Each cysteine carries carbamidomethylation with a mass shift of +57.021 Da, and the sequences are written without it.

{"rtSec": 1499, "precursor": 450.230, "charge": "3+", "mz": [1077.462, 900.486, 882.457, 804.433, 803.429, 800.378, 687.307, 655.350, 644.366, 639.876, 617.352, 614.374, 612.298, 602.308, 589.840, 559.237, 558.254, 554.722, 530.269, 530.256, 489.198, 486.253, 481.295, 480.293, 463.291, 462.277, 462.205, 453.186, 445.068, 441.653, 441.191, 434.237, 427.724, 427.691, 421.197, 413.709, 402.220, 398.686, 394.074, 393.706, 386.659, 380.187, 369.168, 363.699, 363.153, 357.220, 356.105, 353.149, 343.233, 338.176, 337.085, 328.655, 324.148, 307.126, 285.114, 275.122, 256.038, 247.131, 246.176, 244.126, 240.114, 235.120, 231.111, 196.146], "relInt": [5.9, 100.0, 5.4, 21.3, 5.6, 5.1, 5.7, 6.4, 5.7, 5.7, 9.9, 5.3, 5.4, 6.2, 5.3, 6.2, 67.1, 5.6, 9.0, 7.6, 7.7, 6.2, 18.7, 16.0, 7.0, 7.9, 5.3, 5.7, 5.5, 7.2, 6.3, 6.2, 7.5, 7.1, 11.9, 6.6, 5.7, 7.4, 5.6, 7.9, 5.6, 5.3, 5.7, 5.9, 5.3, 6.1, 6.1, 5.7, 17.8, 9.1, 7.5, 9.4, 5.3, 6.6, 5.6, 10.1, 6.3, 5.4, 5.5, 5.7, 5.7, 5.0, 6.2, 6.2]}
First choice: TEFAPWHHPVK
Estimated confidence: 0.99
Formula: C65H89N17O15 | Intensity explained: 39% | Bond coverage: 5 of 10 | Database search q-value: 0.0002 | From protein: Uncharacterized protein (CCNA_01084, A0A0H3C8L3) | Protein positions: 38-48 | Observed mass: 1347.668 Da
Fragment assignments: y3 (343.233) | y6-NH3 2+ (393.706) | y6 2+ (402.220) | int(PWH) (421.197) | y4 (480.293) | int(PWHH) (558.254) | y5 (617.352) | y6 (803.429) | y7 (900.486)

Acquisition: The sample is from Caulobacter vibrioides NA1000. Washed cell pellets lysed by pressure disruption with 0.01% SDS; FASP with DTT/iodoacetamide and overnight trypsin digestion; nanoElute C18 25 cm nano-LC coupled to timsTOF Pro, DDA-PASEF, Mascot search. Sample details: strain: NA1000; material: whole cells. Protease for the digest: trypsin. The mass spectrometer was timsTOF Pro.